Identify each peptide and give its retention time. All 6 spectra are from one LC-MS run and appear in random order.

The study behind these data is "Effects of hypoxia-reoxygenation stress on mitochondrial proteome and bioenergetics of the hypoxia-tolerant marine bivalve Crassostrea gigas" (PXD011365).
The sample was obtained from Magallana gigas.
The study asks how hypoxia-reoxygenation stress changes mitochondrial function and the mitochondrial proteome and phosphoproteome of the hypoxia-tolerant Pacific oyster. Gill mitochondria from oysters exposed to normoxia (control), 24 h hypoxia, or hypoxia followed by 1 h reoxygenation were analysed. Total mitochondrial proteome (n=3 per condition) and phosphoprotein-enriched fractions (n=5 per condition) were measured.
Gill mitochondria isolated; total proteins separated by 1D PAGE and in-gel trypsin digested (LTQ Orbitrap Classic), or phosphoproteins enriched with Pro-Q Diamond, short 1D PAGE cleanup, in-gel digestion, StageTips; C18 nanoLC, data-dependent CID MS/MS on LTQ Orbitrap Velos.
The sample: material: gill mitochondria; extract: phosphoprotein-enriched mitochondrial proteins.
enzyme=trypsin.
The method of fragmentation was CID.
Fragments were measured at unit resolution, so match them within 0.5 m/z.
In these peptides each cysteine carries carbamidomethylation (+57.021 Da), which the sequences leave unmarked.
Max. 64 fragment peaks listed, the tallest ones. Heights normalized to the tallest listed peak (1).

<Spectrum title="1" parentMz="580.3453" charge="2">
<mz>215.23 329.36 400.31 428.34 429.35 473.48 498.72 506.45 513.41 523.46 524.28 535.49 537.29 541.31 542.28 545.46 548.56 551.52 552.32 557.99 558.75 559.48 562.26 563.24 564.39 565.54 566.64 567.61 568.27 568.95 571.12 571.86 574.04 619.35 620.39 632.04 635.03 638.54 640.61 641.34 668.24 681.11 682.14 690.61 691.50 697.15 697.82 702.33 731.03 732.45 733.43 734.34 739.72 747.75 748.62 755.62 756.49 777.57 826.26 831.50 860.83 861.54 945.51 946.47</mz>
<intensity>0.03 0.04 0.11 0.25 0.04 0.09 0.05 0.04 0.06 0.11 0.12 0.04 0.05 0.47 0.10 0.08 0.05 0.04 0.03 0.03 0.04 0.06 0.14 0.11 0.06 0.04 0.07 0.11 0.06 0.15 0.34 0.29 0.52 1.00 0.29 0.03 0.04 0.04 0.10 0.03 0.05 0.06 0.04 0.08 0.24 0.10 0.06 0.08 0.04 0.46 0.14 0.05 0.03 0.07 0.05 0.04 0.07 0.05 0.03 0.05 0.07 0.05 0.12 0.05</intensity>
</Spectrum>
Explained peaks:
y5: 619.35
y6 +I: 732.45
y7 +V: 831.50
y8 +N: 945.51
y8(2+): 473.48
b2 +LT: 215.23
b4 +NV: 428.34
b5 +I: 541.31
b5-NH3: 524.28
a4: 400.31
precursor-H2O(2+): 571.12
b4 13C: 429.35
b5 13C: 542.28
y6 13C: 733.43
y8 13C: 946.47
Putative peptide: LTNVIPSFLR
Certainty: 0.99
RT (min): 108.0

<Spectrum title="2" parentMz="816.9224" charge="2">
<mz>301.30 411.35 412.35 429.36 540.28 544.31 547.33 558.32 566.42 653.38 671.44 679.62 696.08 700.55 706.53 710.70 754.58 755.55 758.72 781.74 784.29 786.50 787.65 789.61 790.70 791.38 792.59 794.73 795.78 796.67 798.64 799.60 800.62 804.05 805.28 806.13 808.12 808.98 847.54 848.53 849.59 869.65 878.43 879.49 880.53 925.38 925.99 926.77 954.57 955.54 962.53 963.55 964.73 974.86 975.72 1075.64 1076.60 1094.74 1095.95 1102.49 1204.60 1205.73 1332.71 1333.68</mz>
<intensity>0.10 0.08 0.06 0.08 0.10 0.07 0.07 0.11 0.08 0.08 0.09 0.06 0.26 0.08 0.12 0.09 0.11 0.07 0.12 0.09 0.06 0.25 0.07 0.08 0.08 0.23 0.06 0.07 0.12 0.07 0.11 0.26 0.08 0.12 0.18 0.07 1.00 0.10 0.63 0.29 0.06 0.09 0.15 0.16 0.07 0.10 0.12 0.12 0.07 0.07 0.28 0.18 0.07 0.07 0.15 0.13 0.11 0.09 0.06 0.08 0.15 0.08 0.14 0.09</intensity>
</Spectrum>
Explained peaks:
y3 +PGK: 301.30
y5 +HQ: 566.42
y6 +L: 679.62
y8 +PA: 847.54
y9 +D: 962.53
y10 +I: 1075.64
y12(2+) +WE: 696.08
b4: 558.32
b5 +I: 671.44
b6 +D: 786.50
b8 +PA: 954.57
b11 +LHQ: 1332.71
b4-H2O: 540.28
b5-H2O: 653.38
b3-H2O or y4-H2O: 411.35
b10 or y11: 1204.60
precursor-H2O(2+): 808.12
b6 13C: 787.65
y8 13C: 848.53
y9 13C: 963.55
y10 13C: 1076.60
b11 13C: 1333.68
Putative peptide: ELWEIDPALHQPGK
Certainty: 0.99
RT (min): 99.1

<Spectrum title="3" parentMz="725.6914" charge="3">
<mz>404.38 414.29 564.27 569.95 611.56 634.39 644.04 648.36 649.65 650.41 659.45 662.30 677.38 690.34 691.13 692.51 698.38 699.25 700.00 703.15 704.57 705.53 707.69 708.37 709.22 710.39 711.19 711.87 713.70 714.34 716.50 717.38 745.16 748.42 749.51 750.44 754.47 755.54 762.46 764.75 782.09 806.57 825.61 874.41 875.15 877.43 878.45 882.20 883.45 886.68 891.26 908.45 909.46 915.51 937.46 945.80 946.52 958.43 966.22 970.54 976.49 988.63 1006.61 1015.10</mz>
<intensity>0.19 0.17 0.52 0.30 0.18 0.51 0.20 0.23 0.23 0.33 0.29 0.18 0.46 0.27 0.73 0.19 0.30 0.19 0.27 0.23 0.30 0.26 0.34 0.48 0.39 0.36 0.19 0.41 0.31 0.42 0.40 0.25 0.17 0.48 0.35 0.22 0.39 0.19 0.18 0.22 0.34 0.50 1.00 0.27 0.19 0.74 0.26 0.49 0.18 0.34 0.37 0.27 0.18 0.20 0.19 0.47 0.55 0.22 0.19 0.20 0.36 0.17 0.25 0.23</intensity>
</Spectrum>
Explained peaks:
y4: 404.38
y5 +C: 564.27
y6 +I: 677.38
y7 +A: 748.42
y8 +E: 877.43
y9 +V: 976.49
y11(2+) +YQ: 634.39
y15(2+): 874.41
b6: 648.36
b8 +LF: 908.45
b12(2+): 714.34
b14(2+) +AI: 806.57
b15(2+) +C: 886.68
b17(2+) +GS: 958.43
b18(2+) +L: 1015.10
y8 13C: 878.45
b8 13C: 909.46
Putative peptide: ANQNGYLFYQVEAICGSLK
Certainty: 0.99
RT (min): 150.6

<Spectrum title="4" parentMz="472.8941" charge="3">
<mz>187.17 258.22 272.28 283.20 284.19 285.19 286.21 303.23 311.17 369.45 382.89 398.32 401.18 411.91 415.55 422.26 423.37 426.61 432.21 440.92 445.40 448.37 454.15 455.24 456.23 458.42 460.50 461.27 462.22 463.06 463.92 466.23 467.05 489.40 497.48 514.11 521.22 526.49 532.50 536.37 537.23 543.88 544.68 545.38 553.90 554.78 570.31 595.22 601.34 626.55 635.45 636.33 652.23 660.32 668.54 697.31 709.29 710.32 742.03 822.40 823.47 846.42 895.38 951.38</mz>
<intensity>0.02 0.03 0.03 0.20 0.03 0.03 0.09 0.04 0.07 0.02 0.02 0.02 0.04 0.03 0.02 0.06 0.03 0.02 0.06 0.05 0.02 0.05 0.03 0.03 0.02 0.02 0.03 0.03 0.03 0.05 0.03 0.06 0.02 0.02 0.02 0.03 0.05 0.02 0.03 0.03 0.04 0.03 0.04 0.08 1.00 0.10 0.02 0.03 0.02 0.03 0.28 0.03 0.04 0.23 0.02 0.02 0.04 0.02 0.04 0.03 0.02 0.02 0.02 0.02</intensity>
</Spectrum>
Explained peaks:
y2 +QR: 303.23
y3 +Y: 466.23
y4 +A: 537.23
y5 +D: 652.23
y6 +G: 709.29
y7 +L: 822.40
y9(2+) +FH: 553.90
y10(2+) +Y: 635.45
b2 +FY: 311.17
b4 +FH: 595.22
b8: 951.38
y2-H2O: 285.19
y2-NH3: 286.21
a2: 283.20
y3 13C: 467.05
y6 13C: 710.32
y7 13C: 823.47
Putative peptide: FYFHLGDAYQR
Certainty: 0.99
RT (min): 92.4

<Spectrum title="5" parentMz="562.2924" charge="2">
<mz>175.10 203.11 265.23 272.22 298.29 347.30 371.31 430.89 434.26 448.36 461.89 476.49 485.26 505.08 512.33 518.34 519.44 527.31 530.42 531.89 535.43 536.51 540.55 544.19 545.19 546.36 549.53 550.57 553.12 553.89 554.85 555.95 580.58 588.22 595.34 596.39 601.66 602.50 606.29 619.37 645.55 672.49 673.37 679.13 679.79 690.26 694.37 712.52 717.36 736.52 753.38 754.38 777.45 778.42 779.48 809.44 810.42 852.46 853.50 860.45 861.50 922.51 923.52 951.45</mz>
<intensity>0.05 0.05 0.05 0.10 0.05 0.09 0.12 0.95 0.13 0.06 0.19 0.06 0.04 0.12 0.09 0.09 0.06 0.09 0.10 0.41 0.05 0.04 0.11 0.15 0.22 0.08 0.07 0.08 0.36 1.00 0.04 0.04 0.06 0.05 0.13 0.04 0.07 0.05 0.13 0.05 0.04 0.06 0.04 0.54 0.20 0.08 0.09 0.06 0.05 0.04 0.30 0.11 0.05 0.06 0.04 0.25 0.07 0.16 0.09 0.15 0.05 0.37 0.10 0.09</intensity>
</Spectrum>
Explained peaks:
y1 +R: 175.10
y3 +GD: 347.30
y4 +S: 434.26
y6 +TA: 606.29
y7 +F: 753.38
y8 +V: 852.46
y9 +V: 951.45
b3 +TAV: 272.22
b4 +V: 371.31
b5 +F: 518.34
b6 +T: 619.37
b8 +AS: 777.45
y6-H2O: 588.22
b7-H2O: 672.49
precursor-H2O(2+): 553.12
y7 13C: 754.38
y8 13C: 853.50
Putative peptide: TAVVFTASGDR
Certainty: 0.99
RT (min): 47.4

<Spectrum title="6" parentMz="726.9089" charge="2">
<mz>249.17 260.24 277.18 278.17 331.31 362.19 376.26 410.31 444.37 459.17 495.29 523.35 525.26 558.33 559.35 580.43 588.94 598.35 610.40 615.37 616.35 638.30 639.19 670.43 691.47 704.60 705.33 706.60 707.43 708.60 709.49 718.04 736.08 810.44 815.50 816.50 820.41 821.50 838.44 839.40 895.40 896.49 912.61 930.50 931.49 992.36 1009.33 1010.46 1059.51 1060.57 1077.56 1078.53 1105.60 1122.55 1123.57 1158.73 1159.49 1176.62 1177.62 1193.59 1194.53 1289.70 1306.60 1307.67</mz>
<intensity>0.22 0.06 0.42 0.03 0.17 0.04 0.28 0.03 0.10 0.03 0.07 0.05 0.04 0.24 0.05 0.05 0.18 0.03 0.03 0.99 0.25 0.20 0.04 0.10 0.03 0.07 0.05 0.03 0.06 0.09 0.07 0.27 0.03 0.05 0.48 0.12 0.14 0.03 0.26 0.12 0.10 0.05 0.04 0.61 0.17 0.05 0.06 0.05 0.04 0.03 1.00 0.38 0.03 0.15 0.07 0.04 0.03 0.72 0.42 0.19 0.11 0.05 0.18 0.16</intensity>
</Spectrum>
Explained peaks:
y2 +LK: 260.24
y3 +A: 331.31
y4 +L: 444.37
y5 +N: 558.33
y6 +G: 615.37
y8 +SL: 815.50
y9 +D: 930.50
y10 +F: 1077.56
y11 +V: 1176.62
y11(2+): 588.94
y12(2+) +Y: 670.43
b2 +IY: 277.18
b3 +V: 376.26
b4 +F: 523.35
b5 +D: 638.30
b7 +SL: 838.44
b8 +G: 895.40
b10 +NL: 1122.55
b11 +A: 1193.59
b12 +L: 1306.60
y6-NH3: 598.35
y9-H2O: 912.61
y10-H2O: 1059.51
y11-H2O: 1158.73
b6-H2O: 707.43
b7-H2O: 820.41
b9-NH3: 992.36
b10-NH3: 1105.60
b12-NH3: 1289.70
a2: 249.17
a4: 495.29
a5: 610.40
a7: 810.44
precursor-H2O(2+): 718.04
y5 13C: 559.35
y6 13C: 616.35
b5 13C: 639.19
y8 13C: 816.50
b7-H2O 13C: 821.50
b7 13C: 839.40
b8 13C: 896.49
y9 13C: 931.49
y10 13C: 1078.53
b10 13C: 1123.57
y11 13C: 1177.62
b11 13C: 1194.53
b12 13C: 1307.67
Putative peptide: IYVFDSLGNLALK
Certainty: 0.99
RT (min): 135.4